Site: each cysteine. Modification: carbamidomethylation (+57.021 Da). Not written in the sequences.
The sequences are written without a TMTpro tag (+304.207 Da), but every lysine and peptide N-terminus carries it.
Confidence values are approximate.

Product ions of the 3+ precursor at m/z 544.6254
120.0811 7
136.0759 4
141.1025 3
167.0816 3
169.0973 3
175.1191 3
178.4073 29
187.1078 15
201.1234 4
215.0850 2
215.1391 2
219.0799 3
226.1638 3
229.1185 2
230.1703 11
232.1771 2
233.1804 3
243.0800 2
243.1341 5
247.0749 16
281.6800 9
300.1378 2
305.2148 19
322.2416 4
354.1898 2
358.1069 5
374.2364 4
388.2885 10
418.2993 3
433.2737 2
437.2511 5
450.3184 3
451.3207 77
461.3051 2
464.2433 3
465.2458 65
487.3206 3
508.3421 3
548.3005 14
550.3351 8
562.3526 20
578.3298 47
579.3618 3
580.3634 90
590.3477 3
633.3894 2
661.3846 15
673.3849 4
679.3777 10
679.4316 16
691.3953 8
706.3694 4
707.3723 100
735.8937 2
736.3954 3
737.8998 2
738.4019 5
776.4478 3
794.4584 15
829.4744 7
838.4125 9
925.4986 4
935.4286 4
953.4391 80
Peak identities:
ion	m/z
b3	707.3723
y2	580.3634
b5	953.4391
y1	451.3207
b1	465.2458
b2	578.3298
y2-H2O	562.3526
intact tag	305.2148
y3	679.4316
int(MD)	247.0749
y4	794.4584
a3	679.3777
y2-H2O^2	281.6800
b4	838.4125
a2	550.3351
a1	437.2511
int(LE)	243.1341
int(VE-CO)	201.1234
y5	925.4986
b5-H2O	935.4286
y1^2	226.1638
int(MD-CO)	219.0799
y4-H2O	776.4478
int(VE)	229.1185
int(LE-CO)	215.1391
Candidates: {"CLEMDVEK": "99%"}
Formula: C57[13C]14H120N12[15N]4O22S2
Calculated monoisotopic mass: 1630.8556 Da
Precursor error: -0.7 ppm
Explained intensity: 75%
Bond coverage: 7 of 7
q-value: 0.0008
Measured neutral mass: 1630.854 Da

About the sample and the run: Taxon: Homo sapiens. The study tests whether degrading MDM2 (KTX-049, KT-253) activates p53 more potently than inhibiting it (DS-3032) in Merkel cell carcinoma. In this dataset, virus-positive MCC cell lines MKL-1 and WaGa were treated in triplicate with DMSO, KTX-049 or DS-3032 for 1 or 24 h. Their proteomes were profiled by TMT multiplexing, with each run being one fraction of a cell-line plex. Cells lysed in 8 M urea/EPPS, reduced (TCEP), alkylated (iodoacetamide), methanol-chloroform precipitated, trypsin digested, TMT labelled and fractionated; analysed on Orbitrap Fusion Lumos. Protein cleavage by trypsin. Precursors were fragmented using HCD; instrument: Orbitrap Fusion Lumos.